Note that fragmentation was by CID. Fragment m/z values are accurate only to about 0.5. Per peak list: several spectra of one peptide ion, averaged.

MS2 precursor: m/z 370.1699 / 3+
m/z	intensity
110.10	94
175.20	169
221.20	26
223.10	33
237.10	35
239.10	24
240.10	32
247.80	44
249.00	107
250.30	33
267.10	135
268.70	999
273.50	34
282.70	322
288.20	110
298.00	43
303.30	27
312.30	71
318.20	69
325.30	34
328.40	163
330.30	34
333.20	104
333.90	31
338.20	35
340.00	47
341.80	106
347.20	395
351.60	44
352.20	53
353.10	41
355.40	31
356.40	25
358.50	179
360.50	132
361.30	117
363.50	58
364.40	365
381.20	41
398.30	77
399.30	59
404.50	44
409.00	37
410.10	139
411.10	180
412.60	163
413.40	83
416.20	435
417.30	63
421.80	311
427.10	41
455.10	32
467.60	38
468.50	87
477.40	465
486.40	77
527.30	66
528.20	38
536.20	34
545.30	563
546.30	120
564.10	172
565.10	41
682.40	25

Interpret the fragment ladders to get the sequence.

A neutral mass of 1107.488 Da follows from the precursor at m/z 370.1699 with charge 3+.

From a start of water plus a proton (19.018), the y ions read from the C-terminal end:
y1 175.20: +156.18 = R
y2 288.20: +113.00 = L/I
y3 416.20: +128.00 = K/Q
y4 545.30: +129.10 = E
y5 682.40: +137.10 = H
Taking the last y ion from MH+ leaves 426.10 = a gap, not read here

Reading the b ions from the N-terminus, with a proton (1.007) as the start:
b2 267.10: +266.09 = perhaps C + Y, or E + H (order unknown)
b? 427.10: +160.00 = perhaps C + G (order unknown)
b? 564.10: +137.00 = H

The steps fix (266.09 Da)(160.00 Da)HE(K/Q)LR, where a mass stands for residues that they leave open. L stands for leucine or isoleucine, which have the same mass.

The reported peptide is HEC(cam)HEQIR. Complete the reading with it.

266.09: HE, 266.102 by calculation
160.00: C(cam), 160.031 by calculation
Calculated mass 1107.488 Da; observed 1107.488 Da.

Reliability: 0.99
Marked peaks:
ion	m/z
imm(H)	110.10
y1	175.20
a2	239.10
b2-H2O	249.00
b2	267.10
b4^2	282.70
y2	288.20
y5^2	341.80
b5^2	347.20
prec-H2O^3	364.40
b6^2	411.10
y3	416.20
y3+i	417.30
y6^2	421.80
b3	427.10
y7-H2O^2	477.40
y7^2	486.40
y4	545.30
y4+i	546.30
b4	564.10
b4+i	565.10
y5	682.40